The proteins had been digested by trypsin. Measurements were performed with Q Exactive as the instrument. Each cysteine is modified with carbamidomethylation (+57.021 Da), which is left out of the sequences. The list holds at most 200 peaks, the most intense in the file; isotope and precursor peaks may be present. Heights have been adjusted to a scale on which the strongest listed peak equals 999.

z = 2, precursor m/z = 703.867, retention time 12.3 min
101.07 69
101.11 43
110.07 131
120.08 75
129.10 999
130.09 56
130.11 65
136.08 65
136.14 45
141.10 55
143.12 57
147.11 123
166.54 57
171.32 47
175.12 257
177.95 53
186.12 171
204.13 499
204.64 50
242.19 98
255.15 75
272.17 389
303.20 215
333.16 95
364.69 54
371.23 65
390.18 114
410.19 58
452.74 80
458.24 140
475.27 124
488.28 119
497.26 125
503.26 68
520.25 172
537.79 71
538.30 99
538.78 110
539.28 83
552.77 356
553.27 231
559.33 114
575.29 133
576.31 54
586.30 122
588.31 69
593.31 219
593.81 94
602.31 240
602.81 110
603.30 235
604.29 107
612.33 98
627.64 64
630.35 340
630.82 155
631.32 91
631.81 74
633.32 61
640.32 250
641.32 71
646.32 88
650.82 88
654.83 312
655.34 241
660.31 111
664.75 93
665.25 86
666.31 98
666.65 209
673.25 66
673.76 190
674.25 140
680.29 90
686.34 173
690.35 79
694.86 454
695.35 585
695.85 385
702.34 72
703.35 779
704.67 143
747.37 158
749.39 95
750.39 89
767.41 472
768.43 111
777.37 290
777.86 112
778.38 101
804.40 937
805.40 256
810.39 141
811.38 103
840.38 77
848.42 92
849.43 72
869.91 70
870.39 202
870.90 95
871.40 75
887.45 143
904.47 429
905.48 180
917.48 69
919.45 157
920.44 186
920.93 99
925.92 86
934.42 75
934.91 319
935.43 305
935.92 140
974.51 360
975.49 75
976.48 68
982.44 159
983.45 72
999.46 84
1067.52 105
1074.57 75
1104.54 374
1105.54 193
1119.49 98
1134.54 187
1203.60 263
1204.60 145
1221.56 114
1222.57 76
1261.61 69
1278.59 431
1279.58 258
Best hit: FGQGIHHAAGQVGK
Posterior probability: 0.99
Other contenders: none
Modified residues: none
Chemical formula: C62H95N21O17
Calculated mass: 1405.7215 Da
Matched intensity: 44%
Cleavages seen: 11 of 13
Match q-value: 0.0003
Labelled peaks: {"101.07": "immonium Q", "101.11": "immonium K", "110.07": "immonium H", "120.08": "immonium F", "129.10": "y1-H2O", "130.09": "y1-NH3", "130.11": "y1-H2O isotope", "147.11": "y1", "186.12": "y2-H2O", "204.13": "y2", "303.20": "y3", "333.16": "b3", "390.18": "b4", "452.74": "y9 2+", "475.27": "a5", "488.28": "y5", "503.26": "b5", "537.79": "y11 2+", "552.77": "b11 2+", "553.27": "b11 2+ isotope", "559.33": "y6", "593.31": "b12-H2O 2+", "593.81": "b12-H2O 2+ isotope", "602.31": "b12 2+", "602.81": "b12 2+ isotope", "612.33": "a6", "630.35": "y7", "630.82": "b13 2+", "631.32": "b13 2+ isotope", "640.32": "b6", "641.32": "b6 isotope", "694.86": "precursor-H2O 2+", "695.35": "precursor-NH3 2+", "749.39": "a7", "750.39": "a7 isotope", "767.41": "y8", "777.37": "b7", "778.38": "b7 isotope", "848.42": "b8", "849.43": "b8 isotope", "887.45": "y9-NH3", "904.47": "y9", "905.48": "y9 isotope", "919.45": "b9", "976.48": "b10", "1074.57": "y11", "1104.54": "b11", "1105.54": "b11 isotope", "1203.60": "b12", "1204.60": "b12 isotope"}